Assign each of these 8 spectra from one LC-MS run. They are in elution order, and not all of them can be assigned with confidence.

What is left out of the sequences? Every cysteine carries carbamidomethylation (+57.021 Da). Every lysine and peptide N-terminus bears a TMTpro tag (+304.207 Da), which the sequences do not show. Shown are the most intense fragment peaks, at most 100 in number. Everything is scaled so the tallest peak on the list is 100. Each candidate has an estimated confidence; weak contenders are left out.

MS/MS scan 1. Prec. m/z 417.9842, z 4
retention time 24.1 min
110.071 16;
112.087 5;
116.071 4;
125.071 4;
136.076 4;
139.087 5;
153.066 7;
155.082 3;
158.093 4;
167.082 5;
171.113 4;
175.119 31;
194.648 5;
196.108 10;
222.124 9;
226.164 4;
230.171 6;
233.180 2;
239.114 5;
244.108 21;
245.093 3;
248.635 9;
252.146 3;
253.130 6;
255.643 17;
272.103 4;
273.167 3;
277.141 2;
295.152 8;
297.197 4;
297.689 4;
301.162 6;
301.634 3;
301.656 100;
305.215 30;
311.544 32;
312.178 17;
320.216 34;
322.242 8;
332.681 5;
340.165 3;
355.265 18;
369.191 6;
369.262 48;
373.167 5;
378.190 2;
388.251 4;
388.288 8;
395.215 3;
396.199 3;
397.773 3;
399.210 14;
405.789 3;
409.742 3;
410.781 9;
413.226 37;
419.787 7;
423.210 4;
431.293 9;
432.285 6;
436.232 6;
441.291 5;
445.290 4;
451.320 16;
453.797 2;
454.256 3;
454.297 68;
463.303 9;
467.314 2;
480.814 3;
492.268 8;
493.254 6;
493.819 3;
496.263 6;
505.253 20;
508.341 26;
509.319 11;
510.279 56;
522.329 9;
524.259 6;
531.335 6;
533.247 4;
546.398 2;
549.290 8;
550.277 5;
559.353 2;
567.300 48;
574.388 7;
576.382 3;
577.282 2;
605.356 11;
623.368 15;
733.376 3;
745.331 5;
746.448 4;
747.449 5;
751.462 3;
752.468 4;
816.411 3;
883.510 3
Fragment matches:
  175.12 y1 +R
  312.18 y2 +H
  413.23 y3 +T
  510.28 y4 +P
  255.64 y4^2+
  567.30 y5 +G
  332.68 y6^2+ +P
  222.12 y6^3+
  369.26 b1^2+ +K
  419.79 b2^2+ +T
  158.09 y1-NH3
  295.15 y2-NH3
  395.22 y3-H2O
  396.20 y3-NH3
  492.27 y4-H2O
  493.25 y4-NH3
  549.29 y5-H2O
  550.28 y5-NH3
  733.38 y7-H3PO4
  410.78 b2-H2O^2+
  454.30 b3-H3PO4^2+
  531.34 b5-H3PO4^2+
  110.07 imm H
  112.09 imm R-NH3
  305.22 tag ion
Candidate: KTS(ph)PGPTHR (prob. 90%) / KT(ph)SPGPTHR (prob. 5%)
Cleavages seen: 8 of 8
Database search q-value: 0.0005
From protein: KN motif and ankyrin repeat domain-containing protein 1 (KANK1, Q14678)
Position in protein: 1340-1348
Measured neutral mass: 1667.908 Da

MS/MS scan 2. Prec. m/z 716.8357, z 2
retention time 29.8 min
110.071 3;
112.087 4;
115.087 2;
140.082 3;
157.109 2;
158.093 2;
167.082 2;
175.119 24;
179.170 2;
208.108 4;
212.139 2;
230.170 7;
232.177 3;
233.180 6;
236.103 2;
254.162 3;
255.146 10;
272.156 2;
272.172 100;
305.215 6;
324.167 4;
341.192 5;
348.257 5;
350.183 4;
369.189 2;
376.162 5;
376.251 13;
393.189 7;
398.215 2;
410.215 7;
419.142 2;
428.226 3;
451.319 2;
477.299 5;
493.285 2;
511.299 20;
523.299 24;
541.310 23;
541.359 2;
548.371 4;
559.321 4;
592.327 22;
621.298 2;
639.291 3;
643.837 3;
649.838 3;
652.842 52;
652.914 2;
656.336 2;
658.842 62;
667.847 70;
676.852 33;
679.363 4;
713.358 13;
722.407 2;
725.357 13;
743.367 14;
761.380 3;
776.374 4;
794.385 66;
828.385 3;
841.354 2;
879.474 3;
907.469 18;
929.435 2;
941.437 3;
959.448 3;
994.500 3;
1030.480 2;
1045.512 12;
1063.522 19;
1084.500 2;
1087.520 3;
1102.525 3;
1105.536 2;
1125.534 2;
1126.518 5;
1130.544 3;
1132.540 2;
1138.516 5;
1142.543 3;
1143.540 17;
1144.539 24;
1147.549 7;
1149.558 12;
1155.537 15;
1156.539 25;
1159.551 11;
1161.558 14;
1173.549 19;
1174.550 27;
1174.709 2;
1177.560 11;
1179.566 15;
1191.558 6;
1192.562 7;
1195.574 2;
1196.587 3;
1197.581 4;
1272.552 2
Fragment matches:
  175.12 y1 +R
  272.17 y2 +P
  639.29 y5 +LSS(ph)
  841.35 y7 +SD
  376.25 b1 +A
  477.30 b2 +T
  592.33 b3 +D
  679.36 b4 +S
  794.39 b5 +D
  907.47 b6 +L
  994.50 b7 +S
  157.11 y1-H2O
  158.09 y1-NH3
  254.16 y2-H2O
  255.15 y2-NH3
  341.19 y3-H3PO4
  428.23 y4-H3PO4
  541.31 y5-H3PO4
  656.34 y6-H3PO4
  743.37 y7-H3PO4
  959.45 y9-H3PO4
  776.37 b5-H2O
  1063.52 b8-H3PO4
  348.26 a1
  879.47 a6
  667.85 parent-H3PO4^2+
  419.14 internal-TDSD
  112.09 imm R-NH3
  305.22 tag ion
Candidate: ATDSDLSS(ph)PR (prob. 99%)
Cleavages seen: 9 of 9
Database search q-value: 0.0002
From protein: BUD13 homolog (BUD13, Q9BRD0)
Position in protein: 351-360
Measured neutral mass: 1431.657 Da

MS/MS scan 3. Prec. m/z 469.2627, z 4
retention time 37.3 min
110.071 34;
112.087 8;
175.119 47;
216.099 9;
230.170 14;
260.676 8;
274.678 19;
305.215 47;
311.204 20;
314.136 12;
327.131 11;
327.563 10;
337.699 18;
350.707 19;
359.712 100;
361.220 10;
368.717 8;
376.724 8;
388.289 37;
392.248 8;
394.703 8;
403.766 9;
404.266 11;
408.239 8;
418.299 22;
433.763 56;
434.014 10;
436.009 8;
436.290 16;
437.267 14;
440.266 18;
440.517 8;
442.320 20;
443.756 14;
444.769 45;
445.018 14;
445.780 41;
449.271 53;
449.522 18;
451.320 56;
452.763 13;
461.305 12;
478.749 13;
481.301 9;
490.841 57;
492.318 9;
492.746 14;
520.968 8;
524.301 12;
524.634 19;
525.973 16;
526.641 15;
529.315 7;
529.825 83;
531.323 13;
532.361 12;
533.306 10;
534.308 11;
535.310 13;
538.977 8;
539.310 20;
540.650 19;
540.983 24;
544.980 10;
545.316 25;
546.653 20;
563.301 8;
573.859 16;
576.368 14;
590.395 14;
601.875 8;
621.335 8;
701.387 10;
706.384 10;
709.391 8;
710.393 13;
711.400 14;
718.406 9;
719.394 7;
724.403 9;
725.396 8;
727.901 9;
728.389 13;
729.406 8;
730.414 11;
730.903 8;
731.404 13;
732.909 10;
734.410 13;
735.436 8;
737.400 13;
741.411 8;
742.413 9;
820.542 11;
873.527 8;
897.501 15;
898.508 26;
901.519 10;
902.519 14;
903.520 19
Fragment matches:
  175.12 y1 +R
  445.78 y4^2+ +PWK
  481.30 y5^2+ +A
  529.83 y6^2+ +P
  392.25 b1 +S
  274.68 b2^2+ +R
  492.75 b6^2+
  590.40 y2-NH3
  873.53 y4-NH3
  437.27 y4-NH3^2+
  531.32 b2-NH3
  359.71 b4-H3PO4^2+
  408.24 b5-H3PO4^2+
  443.76 b6-H3PO4^2+
  444.77 parent-H3PO4^4+
  112.09 imm R-NH3
  305.22 tag ion
  445.02 parent-H3PO4^4+ iso1
Candidate: SRTS(ph)PAPWKR (prob. 90%) / SRT(ph)SPAPWKR (prob. 10%)
Cleavages seen: 6 of 9
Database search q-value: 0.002
From protein: Serine/arginine repetitive matrix protein 2 (SRRM2, Q9UQ35)
Position in protein: 1854-1863
Measured neutral mass: 1873.022 Da

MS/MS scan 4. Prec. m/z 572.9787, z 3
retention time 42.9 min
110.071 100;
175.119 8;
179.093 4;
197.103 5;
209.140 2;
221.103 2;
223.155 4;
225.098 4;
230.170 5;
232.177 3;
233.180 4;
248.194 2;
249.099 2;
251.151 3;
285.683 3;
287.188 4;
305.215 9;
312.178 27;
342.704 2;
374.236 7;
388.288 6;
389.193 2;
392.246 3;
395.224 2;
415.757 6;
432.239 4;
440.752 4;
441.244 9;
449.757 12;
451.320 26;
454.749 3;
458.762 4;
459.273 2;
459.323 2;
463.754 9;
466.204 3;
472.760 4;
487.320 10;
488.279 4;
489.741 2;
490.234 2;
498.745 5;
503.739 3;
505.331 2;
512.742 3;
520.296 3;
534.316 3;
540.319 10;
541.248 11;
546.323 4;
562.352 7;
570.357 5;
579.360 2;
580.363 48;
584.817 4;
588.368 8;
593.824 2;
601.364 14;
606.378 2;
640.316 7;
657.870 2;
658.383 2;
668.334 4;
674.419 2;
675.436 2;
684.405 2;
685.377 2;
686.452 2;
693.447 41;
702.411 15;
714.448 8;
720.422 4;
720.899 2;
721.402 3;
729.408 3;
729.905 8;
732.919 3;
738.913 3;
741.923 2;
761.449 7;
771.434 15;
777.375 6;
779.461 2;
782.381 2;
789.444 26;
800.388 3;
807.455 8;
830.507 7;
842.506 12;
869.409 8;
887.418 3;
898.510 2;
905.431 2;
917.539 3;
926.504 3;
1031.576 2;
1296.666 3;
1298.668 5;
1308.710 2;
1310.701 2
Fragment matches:
  451.32 y1 +K
  580.36 y2 +E
  693.45 y3 +L
  830.51 y4 +H
  415.76 y4^2+
  917.54 y5 +S
  459.27 y5^2+
  1031.58 y6 +N
  392.25 b1 +S
  505.33 b2 +L
  800.39 b4 +T(ph)N
  887.42 b5 +S
  512.74 b6^2+ +H
  562.35 y2-H2O
  675.44 y3-H2O
  487.32 b2-H2O
  588.37 b3-H3PO4
  668.33 b3-H2O
  702.41 b4-H3PO4
  782.38 b4-H2O
  789.44 b5-H3PO4
  869.41 b5-H2O
  926.50 b6-H3PO4
  463.75 b6-H3PO4^2+
  503.74 b6-H2O^2+
  520.30 b7-H3PO4^2+
  584.82 b8-H3PO4^2+
  540.32 parent-H3PO4^3+
  197.10 internal-SH-CO
  223.16 internal-HL-CO
  225.10 internal-SH
  251.15 internal-HL
  110.07 imm H
  305.22 tag ion
Candidate: SLT(ph)NSHLEK (prob. 65%) / S(ph)LTNSHLEK (prob. 30%)
From protein: Sodium-coupled neutral amino acid symporter 1 (SLC38A1, Q9H2H9)
Position in protein: 52-60
Measured neutral mass: 1715.914 Da

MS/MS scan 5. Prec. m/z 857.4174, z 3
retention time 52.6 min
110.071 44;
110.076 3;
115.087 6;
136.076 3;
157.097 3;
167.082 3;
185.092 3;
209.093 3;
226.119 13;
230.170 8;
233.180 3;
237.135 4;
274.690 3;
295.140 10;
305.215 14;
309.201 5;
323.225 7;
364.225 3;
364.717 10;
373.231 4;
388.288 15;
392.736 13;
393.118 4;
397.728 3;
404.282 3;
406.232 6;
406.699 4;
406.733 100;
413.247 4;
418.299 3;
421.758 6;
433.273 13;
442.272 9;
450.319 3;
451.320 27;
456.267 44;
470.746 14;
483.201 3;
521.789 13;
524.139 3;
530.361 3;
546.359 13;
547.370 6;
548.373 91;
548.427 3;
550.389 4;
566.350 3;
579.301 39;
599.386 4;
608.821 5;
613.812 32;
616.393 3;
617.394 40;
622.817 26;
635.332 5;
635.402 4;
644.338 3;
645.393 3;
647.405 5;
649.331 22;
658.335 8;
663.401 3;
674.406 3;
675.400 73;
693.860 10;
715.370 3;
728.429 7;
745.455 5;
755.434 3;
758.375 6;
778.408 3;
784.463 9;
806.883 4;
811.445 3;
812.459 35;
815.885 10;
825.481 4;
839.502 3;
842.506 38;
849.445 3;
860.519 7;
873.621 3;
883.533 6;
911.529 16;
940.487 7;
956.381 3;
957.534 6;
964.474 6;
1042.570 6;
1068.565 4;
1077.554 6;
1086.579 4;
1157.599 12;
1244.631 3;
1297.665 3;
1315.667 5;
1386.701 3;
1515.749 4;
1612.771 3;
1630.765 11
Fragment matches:
  451.32 y1 +K
  548.37 y2 +P
  274.69 y2^2+
  715.37 y3 +S(ph)
  940.49 y5 +PQ
  470.75 y5^2+
  433.27 b1 +Q
  546.36 b2 +L
  675.40 b3 +E
  812.46 b4 +H
  406.73 b4^2+
  911.53 b5 +V
  456.27 b5^2+
  1042.57 b6 +M
  521.79 b6^2+
  1157.60 b7 +D
  579.30 b7^2+
  1244.63 b8 +S
  622.82 b8^2+
  1315.67 b9 +A
  658.34 b9^2+
  1386.70 b10 +A
  693.86 b10^2+
  1515.75 b11 +E
  758.38 b11^2+
  1630.77 b12 +D
  815.89 b12^2+
  530.36 y2-H2O
  617.39 y3-H3PO4
  309.20 y3-H3PO4^2+
  745.46 y4-H3PO4
  373.23 y4-H3PO4^2+
  842.51 y5-H3PO4
  421.76 y5-H3PO4^2+
  957.53 y6-H3PO4
  1086.58 y7-H3PO4
  397.73 b4-H2O^2+
  613.81 b8-H2O^2+
  1297.67 b9-H2O
  649.33 b9-H2O^2+
  1612.77 b12-H2O
  806.88 b12-H2O^2+
  647.41 a3
  784.46 a4
  883.53 a5
  226.12 internal-PQ
  237.14 internal-HV
  393.12 internal-PQS(ph)
  483.20 internal-HVMD
  110.07 imm H
  305.22 tag ion
Candidate: QLEHVMDSAAEDPQS(ph)PK (prob. 99%)
Cleavages seen: 15 of 16
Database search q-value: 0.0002
From protein: Kinesin-like protein KIF15 (KIF15, Q9NS87)
Position in protein: 1127-1143
Measured neutral mass: 2569.230 Da

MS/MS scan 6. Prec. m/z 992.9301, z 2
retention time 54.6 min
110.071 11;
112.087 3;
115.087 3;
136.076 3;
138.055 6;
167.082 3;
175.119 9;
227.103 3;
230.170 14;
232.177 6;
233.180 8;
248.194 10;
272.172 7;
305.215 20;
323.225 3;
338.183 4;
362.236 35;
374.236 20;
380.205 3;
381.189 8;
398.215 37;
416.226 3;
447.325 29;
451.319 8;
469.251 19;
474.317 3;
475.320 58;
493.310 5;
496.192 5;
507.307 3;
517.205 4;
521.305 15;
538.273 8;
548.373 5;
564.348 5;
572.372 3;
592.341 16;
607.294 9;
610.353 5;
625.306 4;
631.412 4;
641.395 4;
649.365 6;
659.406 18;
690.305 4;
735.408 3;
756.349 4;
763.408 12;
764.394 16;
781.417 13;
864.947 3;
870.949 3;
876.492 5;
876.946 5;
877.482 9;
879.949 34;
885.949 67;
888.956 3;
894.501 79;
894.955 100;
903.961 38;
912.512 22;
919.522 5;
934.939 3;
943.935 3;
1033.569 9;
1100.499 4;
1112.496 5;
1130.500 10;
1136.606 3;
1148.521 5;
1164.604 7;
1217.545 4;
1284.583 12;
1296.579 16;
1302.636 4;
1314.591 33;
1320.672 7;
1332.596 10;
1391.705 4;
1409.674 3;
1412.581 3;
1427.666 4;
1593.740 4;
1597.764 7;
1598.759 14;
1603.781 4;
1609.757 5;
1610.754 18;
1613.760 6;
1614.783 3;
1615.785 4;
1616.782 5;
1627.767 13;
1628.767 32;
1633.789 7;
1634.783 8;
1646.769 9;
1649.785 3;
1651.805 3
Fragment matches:
  175.12 y1 +R
  496.19 y4 +PGS(ph)
  362.24 b1 +G
  475.32 b2 +L
  572.37 b3 +P
  659.41 b4 +S
  919.52 b6 +PY
  1033.57 b7 +N
  1164.60 b8 +M
  398.22 y4-H3PO4
  469.25 y5-H3PO4
  641.40 b4-H2O
  1391.71 b11-H3PO4
  447.33 a2
  631.41 a4
  1136.61 a8
  943.94 parent-H3PO4^2+
  112.09 imm R-NH3
  136.08 imm Y
  305.22 tag ion
Candidate: GLPSPYNMSS(ph)APGS(ph)R (prob. 65%) / GLPSPYNMS(ph)SAPGS(ph)R (prob. 35%)
From protein: Desmoplakin (DSP, P15924)
Position in protein: 2812-2826
Measured neutral mass: 1983.846 Da

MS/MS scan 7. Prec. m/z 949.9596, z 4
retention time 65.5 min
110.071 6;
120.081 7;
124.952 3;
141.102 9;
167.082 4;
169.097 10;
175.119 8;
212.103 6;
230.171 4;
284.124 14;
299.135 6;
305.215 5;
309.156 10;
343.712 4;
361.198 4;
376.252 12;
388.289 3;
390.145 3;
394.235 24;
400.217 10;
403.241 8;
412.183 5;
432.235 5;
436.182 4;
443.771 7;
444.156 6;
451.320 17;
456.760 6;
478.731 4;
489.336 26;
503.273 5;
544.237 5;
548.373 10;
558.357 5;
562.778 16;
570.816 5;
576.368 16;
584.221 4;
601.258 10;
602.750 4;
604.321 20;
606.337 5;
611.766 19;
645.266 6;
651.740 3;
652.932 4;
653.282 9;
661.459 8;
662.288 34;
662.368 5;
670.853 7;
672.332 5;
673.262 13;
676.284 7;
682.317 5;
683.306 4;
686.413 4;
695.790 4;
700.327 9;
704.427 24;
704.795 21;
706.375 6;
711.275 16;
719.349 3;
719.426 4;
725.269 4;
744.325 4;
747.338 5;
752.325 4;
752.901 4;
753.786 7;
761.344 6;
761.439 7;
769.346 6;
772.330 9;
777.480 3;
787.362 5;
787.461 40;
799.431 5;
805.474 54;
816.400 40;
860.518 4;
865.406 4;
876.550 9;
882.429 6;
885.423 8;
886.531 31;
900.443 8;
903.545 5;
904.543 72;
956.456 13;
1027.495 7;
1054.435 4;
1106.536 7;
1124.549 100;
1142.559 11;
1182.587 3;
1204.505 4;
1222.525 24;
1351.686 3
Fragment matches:
  175.12 y1 +R
  361.20 y2 +W
  432.24 y3 +A
  503.27 y4 +A
  604.32 y5 +T
  719.35 y6 +D
  816.40 y7 +P
  1054.44 y9 +AS(ph)
  1222.53 y11 +PA
  611.77 y11^2+
  376.25 b1 +A
  489.34 b2 +L
  576.37 b3 +S
  704.43 b4 +Q
  805.47 b5 +T
  904.54 b6 +V
  885.42 y8-H3PO4
  956.46 y9-H3PO4
  478.73 y9-H3PO4^2+
  1027.50 y10-H3PO4
  1124.55 y11-H3PO4
  1204.51 y11-H2O
  562.78 y11-H3PO4^2+
  1351.69 y14-H3PO4
  558.36 b3-H2O
  686.41 b4-H2O
  787.46 b5-H2O
  886.53 b6-H2O
  548.37 a3
  777.48 a5
  876.55 a6
  141.10 internal-PA-CO
  169.10 internal-PA
  284.12 internal-PAD
  390.15 internal-CTGA
  444.16 internal-PADC
  544.24 internal-PSSGTN
  305.22 tag ion
Candidate: ALSQTVPSSGTNGVSLPADCTGAVPAAS(ph)PDTAAWR (prob. 99%)
Cleavages seen: 15 of 34
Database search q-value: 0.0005
From protein: Ran-binding protein 3 (RANBP3, Q9H6Z4)
Position in protein: 184-218
Measured neutral mass: 3795.809 Da

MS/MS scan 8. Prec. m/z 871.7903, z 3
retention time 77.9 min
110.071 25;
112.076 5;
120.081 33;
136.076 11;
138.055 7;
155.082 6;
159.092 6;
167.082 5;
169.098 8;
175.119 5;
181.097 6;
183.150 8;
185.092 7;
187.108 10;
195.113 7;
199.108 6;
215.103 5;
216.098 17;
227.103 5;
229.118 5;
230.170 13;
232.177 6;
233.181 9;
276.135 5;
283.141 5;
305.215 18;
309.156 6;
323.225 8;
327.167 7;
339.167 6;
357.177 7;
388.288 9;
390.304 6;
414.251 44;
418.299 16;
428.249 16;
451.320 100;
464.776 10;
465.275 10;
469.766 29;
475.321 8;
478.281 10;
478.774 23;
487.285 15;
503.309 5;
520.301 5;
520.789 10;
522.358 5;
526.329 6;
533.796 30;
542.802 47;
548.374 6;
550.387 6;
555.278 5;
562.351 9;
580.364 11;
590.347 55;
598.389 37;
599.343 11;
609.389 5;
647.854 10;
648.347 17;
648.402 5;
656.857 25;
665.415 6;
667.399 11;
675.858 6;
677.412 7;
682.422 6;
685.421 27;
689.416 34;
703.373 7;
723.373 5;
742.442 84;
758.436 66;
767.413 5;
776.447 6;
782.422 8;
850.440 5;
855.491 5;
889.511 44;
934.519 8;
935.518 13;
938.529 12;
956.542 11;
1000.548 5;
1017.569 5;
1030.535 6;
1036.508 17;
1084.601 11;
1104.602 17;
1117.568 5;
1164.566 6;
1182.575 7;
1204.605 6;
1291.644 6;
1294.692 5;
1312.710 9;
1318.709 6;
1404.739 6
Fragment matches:
  451.32 y1 +K
  598.39 y2 +F
  685.42 y3 +S
  742.44 y4 +G
  889.51 y5 +F
  1017.57 y6 +Q
  1104.60 y7 +S
  1318.71 y9 +DV
  418.30 b1 +L
  475.32 b2 +G
  590.35 b3 +D
  689.42 b4 +V
  1182.58 b8
  1000.55 y6-NH3
  758.44 b5-H3PO4
  855.49 b6-H3PO4
  956.54 b7-H3PO4
  1036.51 b7-H2O
  1084.60 b8-H3PO4
  1164.57 b8-H2O
  1312.71 b10-H3PO4
  390.30 a1
  562.35 a3
  169.10 internal-VS-H2O
  181.10 internal-PT-H2O
  187.11 internal-VS
  199.11 internal-PT
  215.10 internal-DV
  216.10 internal-SQ
  229.12 internal-ID
  276.14 internal-QF
  309.16 internal-PTQ-H2O
  327.17 internal-PTQ
  357.18 internal-QID
  555.28 internal-PTQID
  120.08 imm F
  305.22 tag ion
Candidate: LGDVS(ph)PTQIDVSQFGSFK (prob. 99%)
Cleavages seen: 13 of 17
From protein: Microtubule-associated protein 1B (MAP1B, P46821)
Position in protein: 1497-1514
Measured neutral mass: 2612.349 Da

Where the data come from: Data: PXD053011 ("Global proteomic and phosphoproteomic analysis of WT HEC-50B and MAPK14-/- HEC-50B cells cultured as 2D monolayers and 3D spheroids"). Organism: Homo sapiens. The study asks how 3D spheroid culture, which mimics malignant peritoneal effusion, changes the proteome and phosphoproteome of high grade endometrial carcinoma cells, and whether the kinase MAPK14 (p38a) is needed for these changes. Wild type and MAPK14 knockout HEC-50B cells were grown as 2D monolayers or 3D spheroids for 12 days in biological triplicate, then TMTpro 16plex labelled and pooled. These runs are the phosphopeptide-enriched fractions of the pooled plex. CSK lysis, reduction/alkylation, LysC/trypsin digestion, TMTpro 16plex labelling, pooling, high pH reversed-phase fractionation, Fe-NTA phosphopeptide enrichment; nanoLC on Aurora C18, 100 min gradient, Orbitrap Exploris 480 turboTMTpro, HCD. Experimental condition: strain: HEC-50B; material: cells; time: 12 days culture; extract: phosphopeptides (Fe-NTA enrichment); mixed conditions: wild type and MAPK14 knockout, 2D monolayer and 3D spheroid; fraction: 3. Peptides were produced with trypsin as the protease. Precursors were fragmented using HCD; instrument: Orbitrap Exploris 480.